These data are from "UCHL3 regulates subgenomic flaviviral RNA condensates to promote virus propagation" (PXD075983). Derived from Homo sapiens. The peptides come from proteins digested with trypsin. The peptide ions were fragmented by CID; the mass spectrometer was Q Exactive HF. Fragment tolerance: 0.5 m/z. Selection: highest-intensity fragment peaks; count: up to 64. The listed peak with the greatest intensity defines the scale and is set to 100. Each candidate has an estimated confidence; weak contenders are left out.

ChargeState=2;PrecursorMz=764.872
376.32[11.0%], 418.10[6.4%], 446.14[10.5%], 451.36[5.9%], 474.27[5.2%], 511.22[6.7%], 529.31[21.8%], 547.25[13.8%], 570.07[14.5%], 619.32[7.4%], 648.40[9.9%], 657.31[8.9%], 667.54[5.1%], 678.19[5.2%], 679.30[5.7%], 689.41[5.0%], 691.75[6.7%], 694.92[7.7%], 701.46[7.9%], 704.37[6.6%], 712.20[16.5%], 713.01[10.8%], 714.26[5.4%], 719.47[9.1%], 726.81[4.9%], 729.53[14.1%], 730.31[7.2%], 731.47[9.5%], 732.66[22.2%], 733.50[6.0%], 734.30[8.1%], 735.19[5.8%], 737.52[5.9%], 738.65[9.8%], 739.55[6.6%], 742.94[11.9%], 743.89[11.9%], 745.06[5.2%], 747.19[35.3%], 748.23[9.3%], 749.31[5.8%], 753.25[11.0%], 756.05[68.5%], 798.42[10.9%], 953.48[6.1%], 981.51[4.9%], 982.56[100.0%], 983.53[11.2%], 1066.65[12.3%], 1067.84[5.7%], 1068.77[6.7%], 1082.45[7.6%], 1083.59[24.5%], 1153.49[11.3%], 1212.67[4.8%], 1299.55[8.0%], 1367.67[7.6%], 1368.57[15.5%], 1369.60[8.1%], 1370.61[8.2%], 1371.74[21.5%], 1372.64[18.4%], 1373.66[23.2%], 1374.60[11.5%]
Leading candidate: [TMTpro]-AATMC[Carbamidomethyl]NLC[Carbamidomethyl]QR
Match probability: 90%
Formula: C54[13C]7H106N18[15N]2O19S3
Theoretical neutral mass: 1527.7281 Da
Cleavages seen: 6 of 9
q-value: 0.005
Species: Homo sapiens
Ion assignments: b1 = 376.32, y3-NH3 = 446.14, b4 = 679.30, precursor-H2O²⁺ = 756.05, b6 = 953.48, y7 = 981.51, b7 = 1066.65, b7 M+1 = 1067.84, y8 = 1082.45, y9 = 1153.49